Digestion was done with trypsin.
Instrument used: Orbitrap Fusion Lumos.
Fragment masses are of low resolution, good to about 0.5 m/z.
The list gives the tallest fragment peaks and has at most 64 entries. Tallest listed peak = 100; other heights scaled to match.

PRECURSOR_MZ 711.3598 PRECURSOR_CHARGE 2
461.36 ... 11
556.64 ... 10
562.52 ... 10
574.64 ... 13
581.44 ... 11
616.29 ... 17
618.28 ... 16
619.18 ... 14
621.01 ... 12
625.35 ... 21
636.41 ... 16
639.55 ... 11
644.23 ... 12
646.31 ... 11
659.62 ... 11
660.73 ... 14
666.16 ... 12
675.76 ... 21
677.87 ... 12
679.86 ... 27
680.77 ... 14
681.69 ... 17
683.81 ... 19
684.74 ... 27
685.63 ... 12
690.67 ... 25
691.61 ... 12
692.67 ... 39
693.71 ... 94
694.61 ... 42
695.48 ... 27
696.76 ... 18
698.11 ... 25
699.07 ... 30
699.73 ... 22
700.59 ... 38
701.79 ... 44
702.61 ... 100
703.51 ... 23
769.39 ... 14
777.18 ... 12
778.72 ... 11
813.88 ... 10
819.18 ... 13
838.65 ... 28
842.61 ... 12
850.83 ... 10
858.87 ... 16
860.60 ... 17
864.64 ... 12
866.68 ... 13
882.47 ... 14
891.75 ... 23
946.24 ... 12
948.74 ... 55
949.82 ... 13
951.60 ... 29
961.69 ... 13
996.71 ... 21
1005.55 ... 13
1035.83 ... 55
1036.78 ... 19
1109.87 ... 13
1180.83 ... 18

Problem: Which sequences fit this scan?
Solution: DGTLSGSEITQSVK, probability 99%

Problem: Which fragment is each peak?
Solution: 461.36 y4 | 562.52 y5 | 675.76 y6 | 702.61 precursor-H2O^2 | 842.61 b9-H2O | 860.60 b9 | 891.75 y8 | 948.74 y9 | 949.82 y9 isotope | 961.69 b10 | 1035.83 y10 | 1036.78 y10 isotope

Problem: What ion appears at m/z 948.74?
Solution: It is y9 at m/z 948.74: the last 9 residues (GSEITQSVK), charge 1+.

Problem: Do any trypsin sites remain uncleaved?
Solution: No missed cleavages.